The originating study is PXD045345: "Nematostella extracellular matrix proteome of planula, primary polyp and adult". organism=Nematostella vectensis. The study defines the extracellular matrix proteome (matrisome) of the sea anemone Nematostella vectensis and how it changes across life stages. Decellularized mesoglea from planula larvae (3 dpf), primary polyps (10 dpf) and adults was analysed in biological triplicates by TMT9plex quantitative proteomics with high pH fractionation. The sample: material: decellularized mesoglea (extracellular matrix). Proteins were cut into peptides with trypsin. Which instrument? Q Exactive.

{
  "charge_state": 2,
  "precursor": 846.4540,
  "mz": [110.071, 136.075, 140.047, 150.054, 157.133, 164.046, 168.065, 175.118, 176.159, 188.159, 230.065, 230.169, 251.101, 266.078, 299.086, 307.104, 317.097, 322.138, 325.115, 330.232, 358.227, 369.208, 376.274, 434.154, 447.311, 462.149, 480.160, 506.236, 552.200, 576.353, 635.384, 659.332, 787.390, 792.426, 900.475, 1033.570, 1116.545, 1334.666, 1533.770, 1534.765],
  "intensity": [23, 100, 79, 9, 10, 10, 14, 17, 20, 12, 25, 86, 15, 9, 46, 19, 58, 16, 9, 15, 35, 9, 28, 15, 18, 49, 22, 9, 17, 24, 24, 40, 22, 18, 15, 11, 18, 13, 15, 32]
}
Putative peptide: [+229.1629]-QWDQITDEAK[+229.1629]
Confidence: 99%
Modifications: a TMT 6/10/11-plex tag on the N-terminus and a TMT 6/10/11-plex tag on K10
Elemental formula: C69[13C]8H120N16[15N]2O24
Calculated mass: 1690.8932 Da
Mass error: +0.1 ppm
Explained intensity: 34%
Bonds covered: 7 of 9
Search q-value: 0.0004
From protein: Peripheral plasma membrane protein CASK (NEMVEDRAFT_v1g209174, A7SAA1)
Protein positions: 247-256
Organism: Nematostella vectensis
Measured neutral mass: 1690.893 Da
Peak annotations: {"376.27": "y1", "447.31": "y2", "576.35": "y3", "792.43": "y5", "1033.57": "y7", "1334.67": "y9", "358.23": "b1", "659.33": "b3", "787.39": "b4", "900.48": "b5", "1116.55": "b7", "330.23": "a1", "230.17": "tag ion"}